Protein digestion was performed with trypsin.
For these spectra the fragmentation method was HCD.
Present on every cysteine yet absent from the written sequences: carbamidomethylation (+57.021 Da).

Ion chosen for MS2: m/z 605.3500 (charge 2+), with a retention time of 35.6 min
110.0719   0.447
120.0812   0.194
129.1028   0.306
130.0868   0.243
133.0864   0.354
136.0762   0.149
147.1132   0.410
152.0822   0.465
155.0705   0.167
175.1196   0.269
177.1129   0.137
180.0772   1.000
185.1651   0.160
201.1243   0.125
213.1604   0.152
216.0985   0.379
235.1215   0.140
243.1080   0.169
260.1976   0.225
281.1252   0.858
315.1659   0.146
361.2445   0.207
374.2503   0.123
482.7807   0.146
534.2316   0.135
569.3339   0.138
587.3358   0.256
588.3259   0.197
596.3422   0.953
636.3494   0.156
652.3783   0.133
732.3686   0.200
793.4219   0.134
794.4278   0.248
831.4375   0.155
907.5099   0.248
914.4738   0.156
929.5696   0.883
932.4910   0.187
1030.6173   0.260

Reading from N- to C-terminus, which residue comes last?
Lysine [K].

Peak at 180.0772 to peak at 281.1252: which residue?
The spacing of 101.0480 matches threonine (T), whose residue mass is 101.0477.

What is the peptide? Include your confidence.
[Acetyl]-HTPTGTLVTIK - 0.99

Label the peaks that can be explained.
110.0719 (immonium H), 129.1028 (y1-H2O), 130.0868 (y1-NH3), 147.1132 (y1), 152.0822 (a1), 180.0772 (b1), 185.1651 (internal LV-CO), 201.1243 (internal VT), 213.1604 (internal LV), 260.1976 (y2), 281.1252 (b2), 361.2445 (y3), 569.3339 (internal PTGTLV), 596.3422 (parent-H2O++), 732.3686 (b7-H2O), 831.4375 (b8-H2O), 929.5696 (y9), 932.4910 (b9-H2O), 1030.6173 (y10)

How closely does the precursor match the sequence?
We calculate m/z 605.3455, so the error is +7.4 ppm.

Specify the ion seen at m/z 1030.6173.
The identity of the m/z 1030.6173 peak is y10: the last 10 residues (TPTGTLVTIK), charge 1+.

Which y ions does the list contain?
y1, y2, y3, y9 and y10.